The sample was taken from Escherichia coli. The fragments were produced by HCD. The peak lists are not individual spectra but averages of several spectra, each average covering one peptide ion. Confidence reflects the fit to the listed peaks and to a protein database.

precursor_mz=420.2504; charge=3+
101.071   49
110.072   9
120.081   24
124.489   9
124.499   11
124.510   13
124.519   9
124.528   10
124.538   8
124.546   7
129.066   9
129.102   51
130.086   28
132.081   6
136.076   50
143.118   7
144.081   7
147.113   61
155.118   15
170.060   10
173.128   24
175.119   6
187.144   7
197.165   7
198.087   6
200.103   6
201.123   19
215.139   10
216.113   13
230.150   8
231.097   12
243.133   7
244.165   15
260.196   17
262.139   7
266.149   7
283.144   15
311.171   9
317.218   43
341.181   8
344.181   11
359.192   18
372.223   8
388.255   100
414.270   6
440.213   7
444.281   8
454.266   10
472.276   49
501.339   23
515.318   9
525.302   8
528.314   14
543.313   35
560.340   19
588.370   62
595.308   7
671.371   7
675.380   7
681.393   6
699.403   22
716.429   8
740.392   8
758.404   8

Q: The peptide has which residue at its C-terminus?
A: The residue is lysine (K).

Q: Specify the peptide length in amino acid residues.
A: A total of 12 residues.

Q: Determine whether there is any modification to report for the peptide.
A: Negative.

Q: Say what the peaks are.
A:
mz,ion
147.113,y1
260.196,y2
317.218,y3
388.255,y4
501.339,y5
588.370,y6
716.429,y7
230.150,b2
359.192,b3
472.276,b4
543.313,b5
671.371,b6
758.404,b7
129.102,y1-H2O
130.086,y1-NH3
699.403,y7-NH3
341.181,b3-H2O
454.266,b4-H2O
525.302,b5-H2O
740.392,b7-H2O
444.281,a4
515.318,a5
129.066,internal AG
173.128,internal SI-CO
200.103,internal AQ
201.123,internal SI
215.139,internal EL-CO
231.097,internal TE
243.133,internal EL
344.181,internal TEL
101.071,immonium Q

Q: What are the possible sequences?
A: KTELAQSIAGLK
Posterior probability: 99%

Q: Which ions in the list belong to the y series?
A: y1, y2, y3, y4, y5, y6 and y7.

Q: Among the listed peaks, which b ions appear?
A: b2, b3, b4, b5, b6 and b7.

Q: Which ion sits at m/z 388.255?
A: Identity of m/z 388.255: y4 - the last 4 residues (AGLK), charge 1+.